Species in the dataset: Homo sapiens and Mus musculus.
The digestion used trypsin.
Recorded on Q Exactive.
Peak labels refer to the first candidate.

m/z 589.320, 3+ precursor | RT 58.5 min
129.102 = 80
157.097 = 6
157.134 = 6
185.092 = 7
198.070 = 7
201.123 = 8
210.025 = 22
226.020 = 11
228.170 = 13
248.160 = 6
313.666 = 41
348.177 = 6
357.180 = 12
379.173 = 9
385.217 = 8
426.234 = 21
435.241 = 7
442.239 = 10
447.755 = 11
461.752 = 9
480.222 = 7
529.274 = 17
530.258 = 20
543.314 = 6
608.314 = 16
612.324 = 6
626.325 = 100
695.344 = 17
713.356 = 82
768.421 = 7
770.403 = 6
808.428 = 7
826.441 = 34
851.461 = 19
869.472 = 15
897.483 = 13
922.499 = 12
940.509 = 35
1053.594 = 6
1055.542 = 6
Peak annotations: 248.16 is y2, 385.22 is y3, 442.24 is y4, 529.27 is y5, 626.33 is y6, 313.67 is y6++, 713.36 is y7, 357.18 is y7++, 826.44 is y8, 897.48 is y9, 1055.54 is y11, 612.32 is y13++, 228.17 is b2, 543.31 is b5, 768.42 is b8, 869.47 is b9, 435.24 is b9++, 940.51 is b10, 1053.59 is b11, 129.10 is y1-H2O, 608.31 is y6-H2O, 695.34 is y7-H2O, 348.18 is y7-H2O++, 808.43 is y8-H2O, 851.46 is b9-H2O, 426.23 is b9-H2O++, 922.50 is b10-H2O, 461.75 is b10-H2O++, 157.10 is int SP-CO, 185.09 is int SP, 201.12 is int LS, 379.17 is int PSGH, 480.22 is int PSGHT
Sequence: VKLDSPAGTALSPSGHTK
Probability: 98%
Modified residues: none; Molecular formula: C76H128N22O26; Calculated mass: 1764.9370 Da; Backbone bonds with an ion: 12 of 17; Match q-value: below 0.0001; Organism: Homo sapiens; Order taken from the database: V1-K2, L3-S5, P6-A7, T17-K18